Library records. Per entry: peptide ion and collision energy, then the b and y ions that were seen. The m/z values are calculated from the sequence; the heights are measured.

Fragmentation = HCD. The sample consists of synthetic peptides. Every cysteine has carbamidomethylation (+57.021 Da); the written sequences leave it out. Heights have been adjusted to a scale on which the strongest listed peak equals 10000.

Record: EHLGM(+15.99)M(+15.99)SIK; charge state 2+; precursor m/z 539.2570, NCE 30
931.401;300 <b(8)>
811.405;7002 <y(7)>
698.321;6802 <y(6)>
641.300;300 <y(5)>
494.264;800 <y(4)>
474.736;3000 <y(8)²⁺>
380.193;4199 <b(3)>
347.229;600 <y(3)>
267.109;10000 <b(2)>
260.197;500 <y(2)>
147.113;1801 <y(1)>

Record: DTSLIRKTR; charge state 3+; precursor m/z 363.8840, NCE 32
487.809;1400 <y(8)²⁺>
437.285;10000 <y(7)²⁺>
404.262;800 <y(3)>
393.769;2700 <y(6)²⁺>
337.227;1899 <y(5)²⁺>
280.685;400 <y(4)²⁺>
276.167;300 <y(2)>
217.082;400 <b(2)>
175.119;1600 <y(1)>

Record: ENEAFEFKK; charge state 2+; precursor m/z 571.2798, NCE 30
1012.510;500 <y(8)>
995.447;500 <b(8)>
898.467;4900 <y(7)>
769.424;9702 <y(6)>
698.387;10000 <y(5)>
591.241;300 <b(5)>
551.319;5601 <y(4)>
506.759;1400 <y(8)²⁺>
449.737;1700 <y(7)²⁺>
444.173;300 <b(4)>
422.276;5200 <y(3)>
385.216;1200 <y(6)²⁺>
373.135;1200 <b(3)>
349.697;300 <y(5)²⁺>
275.208;3000 <y(2)>
244.093;2500 <b(2)>
147.113;3799 <y(1)>

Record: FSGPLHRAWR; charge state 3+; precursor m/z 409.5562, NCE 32
540.297;10000 <y(9)²⁺>
496.780;5498 <y(8)²⁺>
468.270;1300 <y(7)²⁺>
432.235;600 <y(3)>
419.743;600 <y(6)²⁺>
363.201;700 <y(5)²⁺>
361.198;200 <y(2)>
294.672;100 <y(4)²⁺>
235.108;400 <b(2)>
175.119;1801 <y(1)>

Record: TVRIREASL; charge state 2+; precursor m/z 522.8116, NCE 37
844.500;980 <y(7)>
688.399;9805 <y(6)>
575.315;5688 <y(5)>
472.288;1765 <y(8)²⁺>
470.309;784 <b(4)>
457.264;6274 <b(8)²⁺>
422.754;9414 <y(7)²⁺>
413.748;2549 <b(7)²⁺>
378.230;6860 <b(6)²⁺>
357.224;4119 <b(3)>
313.708;4314 <b(5)²⁺>
219.134;10000 <y(2)>
201.123;6470 <b(2)>
132.102;6665 <y(1)>

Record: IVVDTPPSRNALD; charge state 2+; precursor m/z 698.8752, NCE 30
1184.591;3899 <y(11)>
1150.621;700 <b(11)>
1085.522;4500 <y(10)>
970.495;3301 <y(9)>
869.448;10000 <y(8)>
772.395;2200 <y(7)>
575.814;900 <b(11)²⁺>
528.303;1100 <b(5)>
435.227;3701 <y(8)²⁺>
427.255;1000 <b(4)>
312.228;1000 <b(3)>
247.129;1100 <y(2)>
213.160;7598 <b(2)>
134.045;900 <y(1)>

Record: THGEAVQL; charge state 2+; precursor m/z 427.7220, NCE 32
723.342;700 <b(7)>
595.283;5298 <b(6)>
496.215;10000 <b(5)>
425.178;2200 <b(4)>
298.145;200 <b(6)²⁺>
296.135;800 <b(3)>
260.160;500 <y(2)>
239.114;3601 <b(2)>
132.102;3301 <y(1)>

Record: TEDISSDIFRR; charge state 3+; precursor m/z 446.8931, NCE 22
619.312;1700 <y(10)²⁺>
554.791;10000 <y(9)²⁺>
497.277;1300 <y(8)²⁺>
440.735;1200 <y(7)²⁺>
397.219;100 <y(6)²⁺>
346.124;400 <b(3)>
296.190;300 <y(4)²⁺>
231.098;1400 <b(2)>

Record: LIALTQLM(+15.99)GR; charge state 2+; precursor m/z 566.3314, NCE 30
1018.571;400 <y(9)>
905.487;10000 <y(8)>
834.450;3101 <y(7)>
721.366;6099 <y(6)>
640.403;200 <b(6)>
620.318;2000 <y(5)>
512.344;200 <b(5)>
509.789;300 <y(9)²⁺>
492.260;1600 <y(4)>
453.247;300 <y(8)²⁺>
417.729;300 <y(7)²⁺>
411.297;400 <b(4)>
379.176;800 <y(3)>
361.187;900 <y(6)²⁺>
310.663;100 <y(5)²⁺>
298.213;4800 <b(3)>
232.140;600 <y(2)>
227.175;6001 <b(2)>

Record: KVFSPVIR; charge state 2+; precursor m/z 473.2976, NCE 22
817.493;5323 <y(7)>
771.476;260 <b(7)>
718.425;10000 <y(6)>
571.356;1818 <y(5)>
484.324;1688 <y(4)>
462.271;390 <b(4)>
375.239;649 <b(3)>
228.171;2727 <b(2)>
175.119;649 <y(1)>

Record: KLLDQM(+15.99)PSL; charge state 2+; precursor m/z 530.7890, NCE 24
929.476;1801 <b(8)>
819.392;400 <y(7)>
745.391;9502 <b(6)>
706.308;800 <y(6)>
598.356;1700 <b(5)>
591.281;300 <y(5)>
470.297;1100 <b(4)>
465.242;3201 <b(8)²⁺>
463.222;1400 <y(4)>
421.726;200 <b(7)²⁺>
373.199;2100 <b(6)²⁺>
355.270;2400 <b(3)>
316.187;10000 <y(3)>
299.682;200 <b(5)²⁺>
242.186;700 <b(2)>
219.134;400 <y(2)>
132.102;1300 <y(1)>

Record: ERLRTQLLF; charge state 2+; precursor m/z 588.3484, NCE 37
897.526;784 <b(7)>
890.546;3333 <y(7)>
784.442;588 <b(6)>
777.462;784 <y(6)>
656.384;1765 <b(5)>
555.336;392 <b(4)>
523.827;10000 <y(8)²⁺>
505.809;7256 <b(8)²⁺>
449.267;4707 <b(7)²⁺>
392.725;3530 <b(6)²⁺>
328.696;1960 <b(5)²⁺>
286.151;1765 <b(2)>
279.170;3530 <y(2)>
278.172;784 <b(4)²⁺>
166.086;5293 <y(1)>

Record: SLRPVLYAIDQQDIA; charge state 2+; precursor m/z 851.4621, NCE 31
1499.785;2600 <b(13)>
1384.758;800 <b(12)>
1256.700;2500 <b(11)>
1128.641;5098 <b(10)>
1013.614;10000 <b(9)>
900.530;6899 <b(8)>
829.493;5298 <b(7)>
806.938;200 <b(14)²⁺>
750.396;1300 <b(13)²⁺>
692.883;1100 <b(12)²⁺>
666.430;3999 <b(6)>
628.854;500 <b(11)²⁺>
574.283;200 <y(5)>
564.824;600 <b(10)²⁺>
553.346;1801 <b(5)>
507.311;1000 <b(9)²⁺>
450.769;2700 <b(8)²⁺>
446.225;500 <y(4)>
415.250;600 <b(7)²⁺>
357.224;2700 <b(3)>
318.166;100 <y(3)>
203.139;1000 <y(2)>
201.123;1500 <b(2)>

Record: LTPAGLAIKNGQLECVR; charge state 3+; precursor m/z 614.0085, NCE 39
1287.684;1400 <y(11)>
1216.647;2500 <y(10)>
1103.563;6602 <y(9)>
975.468;10000 <y(8)>
861.425;6001 <y(7)>
813.443;1100 <y(15)²⁺>
804.403;1600 <y(6)>
764.917;1500 <y(14)²⁺>
729.398;1801 <y(13)²⁺>
676.345;3999 <y(5)>
644.346;1200 <y(11)²⁺>
608.827;1000 <y(10)²⁺>
563.261;3000 <y(4)>
552.285;2900 <y(9)²⁺>
440.250;700 <b(5)>
434.218;2200 <y(3)>
215.139;4299 <b(2)>
175.119;9102 <y(1)>